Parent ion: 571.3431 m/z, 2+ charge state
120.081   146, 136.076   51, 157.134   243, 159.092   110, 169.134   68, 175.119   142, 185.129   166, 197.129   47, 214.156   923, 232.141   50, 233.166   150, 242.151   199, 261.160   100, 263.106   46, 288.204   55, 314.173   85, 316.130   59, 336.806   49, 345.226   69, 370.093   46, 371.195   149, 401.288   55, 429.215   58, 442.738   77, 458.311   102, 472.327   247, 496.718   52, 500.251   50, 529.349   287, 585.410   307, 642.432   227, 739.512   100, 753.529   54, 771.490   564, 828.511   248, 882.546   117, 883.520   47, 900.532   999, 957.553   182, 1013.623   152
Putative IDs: {"[+57.0215]-ALEWLALIR": 0.65}
Precursor neutral mass: 1140.672 Da
Peak annotations:
120.081   146 ?, 136.076   51 ?, 157.134   243 int. LA-CO, 159.092   110 Imm-W, 169.134   68 ?, 175.119   142 y1, 185.129   166 int. LA, 197.129   47 ?, 214.156   923 a2, 232.141   50 ?, 233.166   150 ?, 242.151   199 b2, 261.160   100 ?, 263.106   46 ?, 288.204   55 y2, 314.173   85 ?, 316.130   59 int. EW, 336.806   49 ?, 345.226   69 ?, 370.093   46 ?, 371.195   149 b3, 401.288   55 y3, 429.215   58 int. LEW, 442.738   77 ?, 458.311   102 ?, 472.327   247 y4, 496.718   52 ?, 500.251   50 int. EWLA, 529.349   287 ?, 585.410   307 y5, 642.432   227 ?, 739.512   100 ?, 753.529   54 ?, 771.490   564 y6, 828.511   248 ?, 882.546   117 ?, 883.520   47 ?, 900.532   999 y7, 957.553   182 ?, 1013.623   152 y8

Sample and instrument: The sample was digested using trypsin. Fragmentation: HCD; instrument: Orbitrap Fusion Lumos.